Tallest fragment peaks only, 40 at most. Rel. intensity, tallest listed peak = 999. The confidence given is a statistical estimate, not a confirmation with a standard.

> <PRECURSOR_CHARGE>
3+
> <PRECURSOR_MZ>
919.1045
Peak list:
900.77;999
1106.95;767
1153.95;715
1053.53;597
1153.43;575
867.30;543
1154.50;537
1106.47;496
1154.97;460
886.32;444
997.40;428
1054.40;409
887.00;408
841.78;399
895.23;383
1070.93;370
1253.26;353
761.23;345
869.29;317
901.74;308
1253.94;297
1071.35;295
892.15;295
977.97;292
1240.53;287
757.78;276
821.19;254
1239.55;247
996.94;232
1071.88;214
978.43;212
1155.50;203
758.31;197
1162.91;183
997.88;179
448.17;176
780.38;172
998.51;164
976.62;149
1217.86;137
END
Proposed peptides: {"TM[Oxidation]AQPTDPKDQEGVSVWSYEDLIK isolated at M+2": "strong"}
PTMs: oxidation on M2 | Molecular formula: C120H185N29O43S | Monoisotopic mass: 2752.2902 Da | Protein: General transcription and DNA repair factor IIH helicase subunit XPD/RAD3 (RAD3, P06839) | Taxon: Saccharomyces cerevisiae | Neutral mass: 2754.292 Da (M+2 peak)
What each peak is: y6 (780.38) | y7 +S (867.30) | y8 +W (1053.53) | y10 +SV (1239.55) | y17 2+ (997.40) | y20 2+ +PTD (1153.95) | y21 2+ +Q (1217.86) | y22 2+ +A (1253.26) | b4 (448.17) | b7 +PTD (761.23) | b14 2+ (757.78) | b18-H2O 2+ (978.43)

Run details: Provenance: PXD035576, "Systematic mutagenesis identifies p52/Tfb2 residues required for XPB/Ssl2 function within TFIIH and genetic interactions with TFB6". The analysed material came from Saccharomyces cerevisiae. Peptides were generated by digestion with trypsin. The mass spectrometer used for acquisition was Orbitrap Eclipse. MS2 resolution: low (0.5 m/z tolerance).